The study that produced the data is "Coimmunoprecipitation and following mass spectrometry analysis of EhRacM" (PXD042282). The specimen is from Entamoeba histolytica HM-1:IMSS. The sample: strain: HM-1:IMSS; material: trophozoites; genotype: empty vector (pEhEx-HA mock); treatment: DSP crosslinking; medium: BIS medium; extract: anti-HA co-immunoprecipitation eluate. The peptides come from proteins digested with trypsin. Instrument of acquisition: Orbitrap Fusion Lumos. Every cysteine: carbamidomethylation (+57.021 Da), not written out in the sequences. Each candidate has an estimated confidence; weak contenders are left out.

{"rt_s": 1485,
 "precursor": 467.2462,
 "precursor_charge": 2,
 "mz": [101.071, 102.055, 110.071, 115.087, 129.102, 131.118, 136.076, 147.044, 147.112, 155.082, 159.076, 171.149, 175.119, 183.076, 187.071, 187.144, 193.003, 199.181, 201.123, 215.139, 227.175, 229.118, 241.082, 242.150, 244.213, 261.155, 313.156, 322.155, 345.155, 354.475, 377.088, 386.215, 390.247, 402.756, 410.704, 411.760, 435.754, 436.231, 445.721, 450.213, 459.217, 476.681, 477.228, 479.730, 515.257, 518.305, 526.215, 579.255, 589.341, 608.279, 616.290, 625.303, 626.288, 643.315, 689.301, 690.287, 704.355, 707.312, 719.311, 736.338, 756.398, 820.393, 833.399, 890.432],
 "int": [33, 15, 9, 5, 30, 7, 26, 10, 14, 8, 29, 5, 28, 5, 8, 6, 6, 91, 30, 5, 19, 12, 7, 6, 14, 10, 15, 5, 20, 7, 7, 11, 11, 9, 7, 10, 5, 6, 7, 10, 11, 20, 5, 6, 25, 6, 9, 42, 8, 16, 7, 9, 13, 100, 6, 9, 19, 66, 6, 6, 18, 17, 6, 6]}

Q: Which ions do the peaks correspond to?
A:
- 175.119: y1
- 322.155: y2
- 450.213: y3
- 579.255: y4
- 707.312: y5
- 820.393: y6
- 410.704: y6^2+
- 227.175: b2
- 386.215: y3-CH4SO
- 515.257: y4-CH4SO
- 643.315: y5-CH4SO
- 689.301: y5-H2O
- 690.287: y5-NH3
- 345.155: y5-H2O^2+
- 756.398: y6-CH4SO
- 199.181: a2
- 101.071: Imm-Q
- 102.055: Imm-E

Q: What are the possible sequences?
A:
#1 LLQEQM[Oxidation]R 0.99